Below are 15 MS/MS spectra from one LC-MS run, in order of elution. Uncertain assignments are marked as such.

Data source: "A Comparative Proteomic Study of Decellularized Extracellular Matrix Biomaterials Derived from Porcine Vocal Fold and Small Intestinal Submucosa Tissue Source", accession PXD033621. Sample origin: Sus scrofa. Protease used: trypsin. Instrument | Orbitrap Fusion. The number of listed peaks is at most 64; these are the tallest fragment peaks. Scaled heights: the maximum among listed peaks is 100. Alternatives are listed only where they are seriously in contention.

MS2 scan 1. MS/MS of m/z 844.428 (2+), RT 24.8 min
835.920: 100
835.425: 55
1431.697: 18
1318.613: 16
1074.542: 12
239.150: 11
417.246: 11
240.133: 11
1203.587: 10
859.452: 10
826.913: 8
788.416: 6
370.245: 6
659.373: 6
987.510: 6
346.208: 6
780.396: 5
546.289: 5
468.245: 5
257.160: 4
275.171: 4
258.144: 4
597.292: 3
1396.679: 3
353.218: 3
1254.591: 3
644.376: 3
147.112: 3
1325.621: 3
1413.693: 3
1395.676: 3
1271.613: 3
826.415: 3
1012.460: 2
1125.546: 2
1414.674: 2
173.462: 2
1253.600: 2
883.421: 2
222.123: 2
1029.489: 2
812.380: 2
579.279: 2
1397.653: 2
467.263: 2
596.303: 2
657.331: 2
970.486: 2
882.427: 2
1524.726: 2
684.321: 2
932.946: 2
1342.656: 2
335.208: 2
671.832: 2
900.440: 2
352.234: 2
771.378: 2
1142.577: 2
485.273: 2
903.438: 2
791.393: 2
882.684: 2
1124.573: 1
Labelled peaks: prec-NH3++ (835.920); prec-H2O++ (835.425); y13 (1431.697); y12 (1318.613); y10 (1074.542); b2-H2O (239.150); y4 (417.246); b2-NH3 (240.133); y11 (1203.587); y8 (859.452); y7 (788.416); b3 (370.245); y6 (659.373); y9 (987.510); y3 (346.208); y14++ (780.396); y5 (546.289); b4-NH3 (468.245); b2 (257.160); y2 (275.171); y2-NH3 (258.144); b5-NH3 (597.292); b13-H2O M+1 (1396.679); b3-NH3 (353.218); b11-NH3 (1254.591); y1 (147.112); b12-NH3 (1325.621); b13 (1413.693); b13-H2O (1395.676); b11 (1271.613); b9-NH3 (1012.460); b10-NH3 (1125.546); y13-NH3 (1414.674); b11-H2O (1253.600); b8-NH3 (883.421); b9 (1029.489); b7-NH3 (812.380); b4-H2O (467.263); b5-H2O (596.303); y9-NH3 (970.486); b8-H2O (882.427); b14-NH3 (1524.726); b6-NH3 (684.321); b12 (1342.656); b12++ (671.832); b8 (900.440); b3-H2O (352.234); b14++ (771.378); b10 (1142.577); b4 (485.273)
What it could be:
  QKLDESQAELEAAQK (prob. 99%)
Calculated mass: 1686.8424 Da | Explained intensity: 92% | Order taken from the database: none

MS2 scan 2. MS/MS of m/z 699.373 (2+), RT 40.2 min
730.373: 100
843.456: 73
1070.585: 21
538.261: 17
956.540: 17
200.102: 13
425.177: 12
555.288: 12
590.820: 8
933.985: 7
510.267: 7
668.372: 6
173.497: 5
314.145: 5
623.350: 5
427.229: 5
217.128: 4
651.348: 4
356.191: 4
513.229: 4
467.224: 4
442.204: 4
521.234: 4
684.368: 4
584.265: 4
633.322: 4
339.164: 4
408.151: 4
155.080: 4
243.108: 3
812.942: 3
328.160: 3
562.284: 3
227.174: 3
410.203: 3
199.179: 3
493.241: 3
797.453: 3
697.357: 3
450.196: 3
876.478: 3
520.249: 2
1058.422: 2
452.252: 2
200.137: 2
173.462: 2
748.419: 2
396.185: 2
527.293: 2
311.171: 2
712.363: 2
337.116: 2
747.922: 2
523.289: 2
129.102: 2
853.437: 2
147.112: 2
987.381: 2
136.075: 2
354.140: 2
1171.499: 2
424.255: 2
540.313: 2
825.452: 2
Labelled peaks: y6 (730.373); y7 (843.456); y8 (956.540); b6 (555.288); b7 (668.372); b5 (442.204); y5 (633.322); y6-H2O (712.363); y7-H2O (825.452)
What it could be:
  MAPAALLPSWGQR (prob. 70%)

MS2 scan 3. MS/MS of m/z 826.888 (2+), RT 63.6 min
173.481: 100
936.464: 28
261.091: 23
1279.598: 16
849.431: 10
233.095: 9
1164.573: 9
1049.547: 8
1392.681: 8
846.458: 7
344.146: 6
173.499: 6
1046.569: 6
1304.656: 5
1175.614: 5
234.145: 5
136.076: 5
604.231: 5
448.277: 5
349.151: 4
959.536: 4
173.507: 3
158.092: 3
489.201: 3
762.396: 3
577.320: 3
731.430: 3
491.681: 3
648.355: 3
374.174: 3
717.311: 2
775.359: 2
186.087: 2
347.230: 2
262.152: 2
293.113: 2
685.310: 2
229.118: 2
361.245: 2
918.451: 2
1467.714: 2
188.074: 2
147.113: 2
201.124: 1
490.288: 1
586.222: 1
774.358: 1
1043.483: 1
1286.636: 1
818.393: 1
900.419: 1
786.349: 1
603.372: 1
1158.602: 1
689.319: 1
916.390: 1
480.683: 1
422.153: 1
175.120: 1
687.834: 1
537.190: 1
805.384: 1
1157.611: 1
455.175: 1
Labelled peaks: y9 (936.464); b2 (261.091); y12 (1279.598); y8 (849.431); a2 (233.095); y11 (1164.573); y10 (1049.547); y13 (1392.681); internal IDD (344.146); y2 (234.145); b5 (604.231); y4 (448.277); b4 (489.201); y7 (762.396); y5 (577.320); y6 (648.355); b3 (374.174); b6 (717.311); y3 (347.230); internal ID (229.118); y9-H2O (918.451); y1 (147.113); internal LS (201.124); b5-H2O (586.222); a6 (689.319); y13-H2O++ (687.834)
What it could be:
  MEIDDLSSNAETISK (prob. 99%)
Calculated mass: 1651.7611 Da | Explained intensity: 46% | Order taken from the database: M1-E2
Probably co-isolated: NAYEESLDQLETLK (2+, m/z 826.90): b2 (186.087); b3 (349.151); y3 (361.245); y4 (490.288); y5 (603.372); y6 (731.430); y7 (846.458); y8 (959.536); y9 (1046.569); y10 (1175.614); y11 (1304.656); y12 (1467.714)

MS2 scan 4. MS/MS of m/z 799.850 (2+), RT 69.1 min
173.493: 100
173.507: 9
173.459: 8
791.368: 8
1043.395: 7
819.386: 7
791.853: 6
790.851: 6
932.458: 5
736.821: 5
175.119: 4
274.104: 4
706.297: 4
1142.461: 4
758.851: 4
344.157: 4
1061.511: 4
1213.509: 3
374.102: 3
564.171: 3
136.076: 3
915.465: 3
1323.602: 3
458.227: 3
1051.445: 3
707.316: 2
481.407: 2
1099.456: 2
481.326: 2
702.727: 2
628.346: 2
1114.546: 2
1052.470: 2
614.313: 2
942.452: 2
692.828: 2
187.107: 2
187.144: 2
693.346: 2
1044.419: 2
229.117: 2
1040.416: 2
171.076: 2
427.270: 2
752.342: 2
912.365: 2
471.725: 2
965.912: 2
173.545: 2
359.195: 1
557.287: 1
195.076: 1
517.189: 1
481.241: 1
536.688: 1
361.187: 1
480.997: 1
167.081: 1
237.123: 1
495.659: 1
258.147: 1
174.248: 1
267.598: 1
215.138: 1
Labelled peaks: y7 (819.386); prec-H2O++ (790.851); y8 (932.458); y1 (175.119); y6 (706.297); y9 (1061.511); b3-NH3 (374.102); y11 (1323.602); y8-NH3++ (458.227)
What it could be:
  QM[Oxidation]DFELLC[Carboxymethyl]QNGAR (prob. 90%)
Calculated mass: 1597.6865 Da | Explained intensity: 14% | Order taken from the database: Q1-M2, D3-F4, C8-A12

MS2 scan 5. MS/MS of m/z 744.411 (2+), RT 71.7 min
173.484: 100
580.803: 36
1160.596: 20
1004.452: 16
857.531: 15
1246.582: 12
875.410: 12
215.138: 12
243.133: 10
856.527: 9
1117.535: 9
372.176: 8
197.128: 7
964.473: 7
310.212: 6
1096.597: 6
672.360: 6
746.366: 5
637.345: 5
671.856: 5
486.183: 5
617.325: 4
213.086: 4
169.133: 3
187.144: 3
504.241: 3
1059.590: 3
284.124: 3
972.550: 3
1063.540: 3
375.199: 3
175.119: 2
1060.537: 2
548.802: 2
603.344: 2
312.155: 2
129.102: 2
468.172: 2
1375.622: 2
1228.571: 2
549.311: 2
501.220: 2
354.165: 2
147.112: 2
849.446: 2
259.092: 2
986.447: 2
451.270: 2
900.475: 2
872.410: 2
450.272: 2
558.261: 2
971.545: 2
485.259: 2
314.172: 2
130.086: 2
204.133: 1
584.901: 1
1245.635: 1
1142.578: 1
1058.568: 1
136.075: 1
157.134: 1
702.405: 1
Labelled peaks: y11++ (580.803); y11 (1160.596); b2 (215.138); b2-H2O (197.128); y9 (964.473); b3-H2O (310.212); y11-CH4SO (1096.597); y12++ (637.345); a2 (187.144); y10 (1063.540); y11-CH4SO++ (548.802); y6 (603.344); internal PVD (312.155); y1-H2O (129.102); y1 (147.112); y8 (849.446); y9-CH4SO (900.475); internal PVDM[Oxidation]V (558.261); y1-NH3 (130.086); y11-H2O (1142.578); y7 (702.405)
What it could be:
  ITIPVDM[Oxidation]VSINAAK (prob. 99%)
Calculated mass: 1486.8065 Da | Explained intensity: 31% | Order taken from the database: I1-T2, S9-A13

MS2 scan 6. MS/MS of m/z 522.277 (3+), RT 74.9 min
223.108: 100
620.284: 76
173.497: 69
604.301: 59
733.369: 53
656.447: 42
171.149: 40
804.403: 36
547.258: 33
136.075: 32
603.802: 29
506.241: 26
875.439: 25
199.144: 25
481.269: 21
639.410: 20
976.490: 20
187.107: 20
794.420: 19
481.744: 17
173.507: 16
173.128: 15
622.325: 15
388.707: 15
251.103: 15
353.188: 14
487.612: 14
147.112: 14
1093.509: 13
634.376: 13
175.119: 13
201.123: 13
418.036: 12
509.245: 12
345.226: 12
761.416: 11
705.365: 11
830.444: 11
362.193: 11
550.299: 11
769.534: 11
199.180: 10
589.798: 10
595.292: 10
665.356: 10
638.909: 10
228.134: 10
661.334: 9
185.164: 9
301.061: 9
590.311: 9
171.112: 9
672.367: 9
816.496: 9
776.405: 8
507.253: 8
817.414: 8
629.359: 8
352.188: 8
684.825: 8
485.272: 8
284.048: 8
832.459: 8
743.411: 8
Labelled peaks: y5 (620.284); y6 (733.369); a2 (171.149); y7 (804.403); imm(Y) (136.075); y4 (506.241); y8 (875.439); b2 (199.144); y9 (976.490); y1 (175.119); y3 (345.226); b8 (761.416); internal VAG (228.134); b7-H2O (672.367); b9 (832.459); b8-H2O (743.411)
What it could be:
  VVVAGYTAALNC[Carboxymethyl]AVR (prob. 99%)
Calculated mass: 1563.8079 Da | Explained intensity: 33% | Order taken from the database: V3-Y6, A13-V14

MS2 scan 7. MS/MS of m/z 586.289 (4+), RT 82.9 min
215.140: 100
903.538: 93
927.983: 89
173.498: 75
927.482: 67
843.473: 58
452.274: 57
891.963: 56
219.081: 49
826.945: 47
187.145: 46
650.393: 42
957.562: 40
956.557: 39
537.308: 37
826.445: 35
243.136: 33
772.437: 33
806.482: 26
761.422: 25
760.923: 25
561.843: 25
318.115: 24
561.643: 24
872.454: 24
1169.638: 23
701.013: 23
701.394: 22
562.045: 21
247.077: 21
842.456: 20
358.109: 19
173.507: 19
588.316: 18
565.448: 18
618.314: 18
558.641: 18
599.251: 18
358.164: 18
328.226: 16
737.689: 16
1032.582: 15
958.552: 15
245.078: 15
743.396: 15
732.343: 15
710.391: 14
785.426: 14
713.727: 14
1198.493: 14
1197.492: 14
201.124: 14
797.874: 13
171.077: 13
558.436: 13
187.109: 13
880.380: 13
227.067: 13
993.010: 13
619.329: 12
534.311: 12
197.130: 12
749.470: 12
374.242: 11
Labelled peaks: a2 (215.140); y8 (903.538); y16++ M+1 (927.983); y16++ (927.482); y8++ (452.274); y15++ (891.963); y14++ M+1 (826.945); y5 (650.393); y4 (537.308); y14++ (826.445); b2 (243.136); y7 (806.482); y13++ M+1 (761.422); y13++ (760.923); internal DMA (318.115); y10 (1169.638); y12-H2O++ (701.394); b3 (358.164); y9 (1032.582); y12++ (710.391); y17++ (993.010); y6 (749.470); y3 (374.242)
What it could be:
  IEDMAMMTHLHEPGVLYNLK (prob. 99%)
Calculated mass: 2341.1269 Da | Explained intensity: 50% | Order taken from the database: I1-E2, H9-L10, N18-K20

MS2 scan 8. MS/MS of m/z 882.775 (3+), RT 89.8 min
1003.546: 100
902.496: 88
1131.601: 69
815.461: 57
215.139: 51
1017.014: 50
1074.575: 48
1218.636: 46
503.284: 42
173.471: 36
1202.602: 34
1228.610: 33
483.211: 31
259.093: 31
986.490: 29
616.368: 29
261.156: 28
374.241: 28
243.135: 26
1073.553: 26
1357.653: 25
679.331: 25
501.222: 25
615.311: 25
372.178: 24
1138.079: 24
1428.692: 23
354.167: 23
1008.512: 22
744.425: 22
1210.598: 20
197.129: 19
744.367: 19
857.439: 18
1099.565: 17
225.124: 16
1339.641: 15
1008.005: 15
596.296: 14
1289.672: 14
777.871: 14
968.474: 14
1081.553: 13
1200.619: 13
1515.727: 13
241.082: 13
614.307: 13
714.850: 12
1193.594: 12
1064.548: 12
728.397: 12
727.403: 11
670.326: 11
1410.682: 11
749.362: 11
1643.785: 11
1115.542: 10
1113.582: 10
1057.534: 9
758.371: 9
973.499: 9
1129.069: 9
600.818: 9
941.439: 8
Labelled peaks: y9 (1003.546); y8 (902.496); y11 (1131.601); y7 (815.461); a2 (215.139); y19++ (1017.014); y10 (1074.575); y12 (1218.636); y4 (503.284); y22++ (1202.602); b10 (1228.610); b4-H2O (483.211); internal EE (259.093); b8 (986.490); y5 (616.368); y2 (261.156); y3 (374.241); b2 (243.135); y20++ (1073.553); b11 (1357.653); b11++ (679.331); b4 (501.222); b3 (372.178); y21++ (1138.079); b12 (1428.692); b3-H2O (354.167); y19-NH3++ (1008.512); y6 (744.425); b10-H2O (1210.598); b9 (1099.565); b2-H2O (225.124); b11-H2O (1339.641); y19-H2O++ (1008.005); b5-H2O (596.296); y13 (1289.672); b14-H2O++ (777.871); b8-H2O (968.474); b9-H2O (1081.553); y12-H2O (1200.619); b13 (1515.727); internal EE-H2O (241.082); b5 (614.307); b12++ (714.850); b22++ (1193.594); y20-H2O++ (1064.548); y6-NH3 (727.403); b11-H2O++ (670.326); b12-H2O (1410.682); b13-H2O++ (749.362); b15 (1643.785); y11-H2O (1113.582); b13++ (758.371); y18++ (973.499); y21-H2O++ (1129.069); y12-H2O++ (600.818)
What it could be:
  ELEEISERLEEASGATSAQIELNK (prob. 99%)
Calculated mass: 2645.3032 Da | Explained intensity: 90% | Order taken from the database: E1-L2, E7-R8, N23-K24

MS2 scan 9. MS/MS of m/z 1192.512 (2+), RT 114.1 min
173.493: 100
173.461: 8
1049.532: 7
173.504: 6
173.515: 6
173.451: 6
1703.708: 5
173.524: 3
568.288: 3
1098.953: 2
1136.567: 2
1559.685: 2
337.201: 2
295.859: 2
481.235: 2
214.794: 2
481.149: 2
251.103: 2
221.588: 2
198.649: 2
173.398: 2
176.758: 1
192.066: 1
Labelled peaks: y9 (1049.532); y15 (1703.708); y4 (568.288); y10 (1136.567); b2 (251.103)
What it could be:
  SYLSMVGSC[Carboxymethyl]C[Carboxymethyl]TSPSPTVC[Carboxymethyl]FLK (prob. 90%)
Calculated mass: 2383.0092 Da | Explained intensity: 11% | Order taken from the database: S1-Y2, L3-V6, G7-T11, P13-V17, C18-K21

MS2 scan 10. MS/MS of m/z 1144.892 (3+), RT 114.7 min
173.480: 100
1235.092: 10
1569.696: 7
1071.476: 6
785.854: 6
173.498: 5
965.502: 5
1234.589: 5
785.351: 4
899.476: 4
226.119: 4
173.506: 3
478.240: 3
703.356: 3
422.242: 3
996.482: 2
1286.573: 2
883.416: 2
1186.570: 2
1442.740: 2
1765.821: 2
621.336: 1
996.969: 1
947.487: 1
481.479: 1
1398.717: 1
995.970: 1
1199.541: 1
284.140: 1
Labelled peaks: y21++ M+1 (1235.092); y13 (1569.696); y9 (1071.476); y13++ M+1 (785.854); b11 (965.502); y21++ (1234.589); y13++ (785.351); internal AGP (226.119); internal PPPWPQ (703.356); internal PQPV (422.242); y11 (1286.573); y15++ (883.416); b15 (1442.740); y15 (1765.821); b11-H2O (947.487); y17++ (995.970); y10 (1199.541)
What it could be:
  AVSSPVAGPAQPPPWPQPVPWSQPAFYDSSER (prob. 60%)

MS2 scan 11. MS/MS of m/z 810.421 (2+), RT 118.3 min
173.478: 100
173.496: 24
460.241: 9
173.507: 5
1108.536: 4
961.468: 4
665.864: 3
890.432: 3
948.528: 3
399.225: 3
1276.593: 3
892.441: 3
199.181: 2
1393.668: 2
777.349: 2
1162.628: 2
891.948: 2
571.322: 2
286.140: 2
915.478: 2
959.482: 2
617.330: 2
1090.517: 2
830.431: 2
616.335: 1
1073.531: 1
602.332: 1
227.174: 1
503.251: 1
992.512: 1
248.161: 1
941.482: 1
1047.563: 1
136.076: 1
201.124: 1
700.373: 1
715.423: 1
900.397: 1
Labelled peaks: y4 (460.241); y10 (1108.536); y9 (961.468); y8 (890.432); b4 (399.225); a2 (199.181); y13 (1393.668); y7 (777.349); y10-H2O (1090.517); y6 (616.335); b2 (227.174); y2 (248.161)
What it could be:
  ILDGLFAIC[Carboxymethyl]GVPDTK (prob. 99%)
Calculated mass: 1618.8276 Da | Explained intensity: 17% | Order taken from the database: D3-G4, G10-V11, P12-D13, T14-K15

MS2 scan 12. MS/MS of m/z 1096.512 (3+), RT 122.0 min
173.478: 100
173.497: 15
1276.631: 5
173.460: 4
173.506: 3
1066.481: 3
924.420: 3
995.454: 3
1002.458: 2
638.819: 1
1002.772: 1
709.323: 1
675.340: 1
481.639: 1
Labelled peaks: y12 (1276.631); y10 (1066.481); y8 (924.420); y9 (995.454); y12++ (638.819); y6 (709.323); b7 (675.340)
What it could be:
  GSLFQAASLQDC[Carboxymethyl]FLQQSEPLAATNTGDFNR (prob. 60%)

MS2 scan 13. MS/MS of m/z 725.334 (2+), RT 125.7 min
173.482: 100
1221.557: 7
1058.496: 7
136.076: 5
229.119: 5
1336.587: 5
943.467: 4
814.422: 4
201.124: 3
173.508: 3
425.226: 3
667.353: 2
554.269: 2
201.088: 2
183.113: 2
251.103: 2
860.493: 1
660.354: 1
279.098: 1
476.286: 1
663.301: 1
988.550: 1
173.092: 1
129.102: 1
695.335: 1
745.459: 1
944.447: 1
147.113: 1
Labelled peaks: y9 (1221.557); y8 (1058.496); imm(Y) (136.076); b2 (229.119); y10 (1336.587); y7 (943.467); y6 (814.422); a2 (201.124); y3 (425.226); y5 (667.353); y4 (554.269); y1-H2O (129.102); y1 (147.113)
What it could be:
  IDYDEFLEFMK (prob. 99%)
Calculated mass: 1448.6534 Da | Explained intensity: 29% | Order taken from the database: F9-M10

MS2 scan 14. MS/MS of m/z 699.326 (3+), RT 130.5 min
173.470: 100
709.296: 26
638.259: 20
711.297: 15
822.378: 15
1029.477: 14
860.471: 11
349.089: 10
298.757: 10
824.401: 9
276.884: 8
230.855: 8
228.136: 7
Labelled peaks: y6 (709.296); y5 (638.259); y7 (822.378)
What it could be:
  GTLSVMEDIAQEIATC[Carboxymethyl]NSR (prob. 60%)

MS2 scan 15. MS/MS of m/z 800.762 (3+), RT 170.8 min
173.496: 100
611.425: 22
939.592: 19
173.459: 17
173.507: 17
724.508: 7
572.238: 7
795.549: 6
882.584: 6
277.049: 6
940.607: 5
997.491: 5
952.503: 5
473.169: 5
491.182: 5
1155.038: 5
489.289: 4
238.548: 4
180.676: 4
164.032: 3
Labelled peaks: y5 (611.425); y9 (939.592); y6 (724.508); b5-H2O (572.238); y7 (795.549); y8 (882.584); b2 (277.049); b4-H2O (473.169); b4 (491.182)
What it could be:
  C[Carboxymethyl]DITVLQEVVDSTGSAIPLLLR (prob. 90%)
Calculated mass: 2399.2618 Da | Explained intensity: 33% | Order taken from the database: C1-D2, I3-T4, V5-T13, P18-R22